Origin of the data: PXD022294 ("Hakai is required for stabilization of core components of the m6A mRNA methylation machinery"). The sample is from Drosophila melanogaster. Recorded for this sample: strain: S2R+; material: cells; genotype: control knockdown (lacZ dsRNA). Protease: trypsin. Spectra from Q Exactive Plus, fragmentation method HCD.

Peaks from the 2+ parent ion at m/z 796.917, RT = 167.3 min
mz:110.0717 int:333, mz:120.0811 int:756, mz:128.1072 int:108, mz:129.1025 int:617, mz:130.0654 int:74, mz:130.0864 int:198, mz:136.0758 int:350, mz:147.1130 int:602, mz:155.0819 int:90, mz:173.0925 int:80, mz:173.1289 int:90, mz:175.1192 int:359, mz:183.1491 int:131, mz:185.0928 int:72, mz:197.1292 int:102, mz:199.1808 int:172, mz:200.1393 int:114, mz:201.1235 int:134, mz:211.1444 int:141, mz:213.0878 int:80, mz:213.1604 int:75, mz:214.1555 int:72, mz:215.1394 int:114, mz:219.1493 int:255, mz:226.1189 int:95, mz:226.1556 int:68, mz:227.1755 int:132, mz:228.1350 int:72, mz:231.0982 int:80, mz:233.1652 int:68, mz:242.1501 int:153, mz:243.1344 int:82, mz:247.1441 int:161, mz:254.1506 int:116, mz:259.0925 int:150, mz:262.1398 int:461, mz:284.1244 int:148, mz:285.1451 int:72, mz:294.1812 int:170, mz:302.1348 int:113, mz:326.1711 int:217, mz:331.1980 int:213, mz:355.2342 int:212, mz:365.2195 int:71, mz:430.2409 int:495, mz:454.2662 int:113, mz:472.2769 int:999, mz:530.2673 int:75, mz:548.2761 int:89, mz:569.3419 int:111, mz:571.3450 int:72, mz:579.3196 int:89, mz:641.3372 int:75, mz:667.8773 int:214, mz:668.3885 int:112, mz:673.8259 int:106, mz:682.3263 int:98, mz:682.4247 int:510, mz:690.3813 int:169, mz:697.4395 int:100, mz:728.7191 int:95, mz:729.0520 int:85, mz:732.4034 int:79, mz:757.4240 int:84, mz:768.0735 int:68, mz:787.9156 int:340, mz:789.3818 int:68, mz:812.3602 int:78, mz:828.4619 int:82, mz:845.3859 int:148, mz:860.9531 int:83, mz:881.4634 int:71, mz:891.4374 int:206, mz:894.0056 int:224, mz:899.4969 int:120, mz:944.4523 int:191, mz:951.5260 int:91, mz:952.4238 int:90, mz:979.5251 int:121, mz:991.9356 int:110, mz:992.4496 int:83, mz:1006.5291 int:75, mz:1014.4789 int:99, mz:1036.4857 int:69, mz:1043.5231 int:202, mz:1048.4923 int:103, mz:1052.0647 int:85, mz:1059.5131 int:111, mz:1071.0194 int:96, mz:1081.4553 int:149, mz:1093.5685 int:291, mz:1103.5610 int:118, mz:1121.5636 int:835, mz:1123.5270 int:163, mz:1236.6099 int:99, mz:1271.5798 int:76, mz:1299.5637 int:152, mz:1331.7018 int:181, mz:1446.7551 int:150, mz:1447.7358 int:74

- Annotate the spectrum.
  120.08,immonium F
129.10,y1-H2O
130.09,y1-NH3
136.08,immonium Y
147.11,y1
231.10,a2
259.09,b2
262.14,y2
294.18,PVP internal
326.17,PLD internal
454.27,y4-H2O
472.28,y4
571.35,y5
667.88,y11²⁺
732.40,y12²⁺
787.92,prec-H2O²⁺
812.36,b6
1093.57,a9
1103.56,b9-H2O
1121.56,b9
1331.70,b11

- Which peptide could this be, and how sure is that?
  1) EEYSFRLPVPLDK (almost certain)

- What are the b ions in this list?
  b2, b6, b9 and b11.

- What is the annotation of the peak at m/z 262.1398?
  Ion: y2. m/z: 262.1398. Corresponds to the last 2 residues (DK), charge 1+.

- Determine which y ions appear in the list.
  y1, y2, y4, y5, y11 and y12.

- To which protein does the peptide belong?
  Ubiquitin carboxyl-terminal hydrolase (Usp5, Q9VZU7), residues 483 to 495.